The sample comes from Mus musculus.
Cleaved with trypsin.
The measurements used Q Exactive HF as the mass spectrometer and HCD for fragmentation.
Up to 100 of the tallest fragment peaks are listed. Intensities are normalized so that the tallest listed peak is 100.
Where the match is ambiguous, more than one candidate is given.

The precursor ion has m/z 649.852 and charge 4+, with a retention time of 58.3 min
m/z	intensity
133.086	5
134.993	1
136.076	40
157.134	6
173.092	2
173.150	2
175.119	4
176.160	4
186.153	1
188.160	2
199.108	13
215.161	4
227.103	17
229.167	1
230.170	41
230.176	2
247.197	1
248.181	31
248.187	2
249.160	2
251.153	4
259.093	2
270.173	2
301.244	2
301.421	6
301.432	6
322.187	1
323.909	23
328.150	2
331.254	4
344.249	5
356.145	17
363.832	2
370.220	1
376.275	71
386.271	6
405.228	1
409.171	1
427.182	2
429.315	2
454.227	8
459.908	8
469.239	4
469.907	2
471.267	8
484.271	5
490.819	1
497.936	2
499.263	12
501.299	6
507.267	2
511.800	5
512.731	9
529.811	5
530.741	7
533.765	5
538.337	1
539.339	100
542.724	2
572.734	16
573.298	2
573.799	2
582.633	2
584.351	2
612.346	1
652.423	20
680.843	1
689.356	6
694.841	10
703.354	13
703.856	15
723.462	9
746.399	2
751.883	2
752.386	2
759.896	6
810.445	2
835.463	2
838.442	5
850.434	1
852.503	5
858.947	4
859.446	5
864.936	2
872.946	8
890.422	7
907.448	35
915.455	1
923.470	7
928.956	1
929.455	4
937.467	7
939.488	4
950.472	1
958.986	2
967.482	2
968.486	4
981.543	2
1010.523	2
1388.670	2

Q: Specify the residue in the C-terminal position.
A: The residue is lysine (K).

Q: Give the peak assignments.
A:
376.28 y_1+ +K[TMT6plex]
539.34 y_2+ +Y
270.17 y_2++
652.42 y_3+ +L
723.46 y_4+ +A
852.50 y_5+ +E
981.54 y_6+ +E
386.27 b_1+ +[TMT6plex]-R
501.30 b_2+ +D
251.15 b_2++
907.45 b_5+ +YQD
454.23 b_5++
703.35 b_9++
469.24 b_9+++
759.90 b_10++ +I
872.95 b_12++ +PE
937.47 b_13++ +E
484.27 b_2-NH3+
890.42 b_5-NH3+
573.30 b_7-NH3++
1388.67 b_9-NH3+
694.84 b_9-NH3++
928.96 b_13-NH3++
199.11 int PE-CO
227.10 int PE
259.09 int EE
356.15 int PEE
370.22 int VRN
427.18 int PEEA
499.26 int QDVR
136.08 imm. Y
230.17 intact tag
573.80 b_7-NH3++ isotope
703.86 b_9++ isotope

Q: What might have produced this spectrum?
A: [TMT6plex]-RDYQDVRNEIPEEALYK[TMT6plex]
Estimated confidence: 0.99
Runners-up: none found

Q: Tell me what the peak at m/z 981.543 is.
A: The peak at m/z 981.543 is the ion y_6+, which here means the last 6 residues (EEALYK), charge 1+.

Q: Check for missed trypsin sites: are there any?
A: Total missed: 2 (after R1 and R7).

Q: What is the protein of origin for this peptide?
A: Plasma membrane calcium-transporting ATPase 1 (Atp2b1, G5E829), residues 558 to 574.